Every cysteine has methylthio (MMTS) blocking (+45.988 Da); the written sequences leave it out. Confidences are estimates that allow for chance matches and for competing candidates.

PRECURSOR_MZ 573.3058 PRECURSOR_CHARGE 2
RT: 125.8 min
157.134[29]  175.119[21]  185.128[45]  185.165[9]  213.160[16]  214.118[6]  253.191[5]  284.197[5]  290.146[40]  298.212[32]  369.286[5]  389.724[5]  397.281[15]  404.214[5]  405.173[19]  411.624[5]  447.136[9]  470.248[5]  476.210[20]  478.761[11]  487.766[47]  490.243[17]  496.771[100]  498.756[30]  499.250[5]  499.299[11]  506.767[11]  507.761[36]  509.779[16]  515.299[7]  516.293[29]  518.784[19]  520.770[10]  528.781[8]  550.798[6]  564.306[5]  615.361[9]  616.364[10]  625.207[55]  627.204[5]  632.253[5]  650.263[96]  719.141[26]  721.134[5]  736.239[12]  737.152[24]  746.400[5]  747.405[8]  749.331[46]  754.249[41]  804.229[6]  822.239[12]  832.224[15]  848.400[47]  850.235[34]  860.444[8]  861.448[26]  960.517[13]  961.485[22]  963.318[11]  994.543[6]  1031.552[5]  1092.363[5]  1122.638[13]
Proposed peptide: ALIVVPCAEGK [high]
PTMs: only the fixed ones | Monoisotopic mass: 1144.5984 Da | Explained intensity: 30% | Cleavages seen: 5 of 10 | Protein: Isoform 2 of Splicing regulatory glutamine/lysine-rich protein 1 (Srek1, Q8BZX4-2) | Observed mass: 1144.597 Da | Stretches of unproven order: A1-L2, P6-C7, A8-K11
Peak assignments: [(157.134, "a2"), (185.128, "b2"), (298.212, "b3"), (369.286, "a4"), (397.281, "b4"), (404.214, "y4"), (447.136, "internal-PCAE"), (528.781, "y10-18^2"), (564.306, "precursor-18^2"), (632.253, "y6-18"), (650.263, "y6"), (749.331, "y7"), (848.400, "y8"), (961.485, "y9")]

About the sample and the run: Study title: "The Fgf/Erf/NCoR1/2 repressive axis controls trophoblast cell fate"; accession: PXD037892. Species: Mus musculus. Sample details: strain: TSGFP trophoblast stem cell line; material: trophoblast stem cells; genotype: Tbl1x-3xFlag overexpression; treatment: PD0325901; dose: 3 µM; extract: anti-FLAG co-immunoprecipitation of nuclear extract, on-bead digest; method: Orbitrap Fusion Lumos. Protein cleavage by trypsin. Fragmentation used: HCD.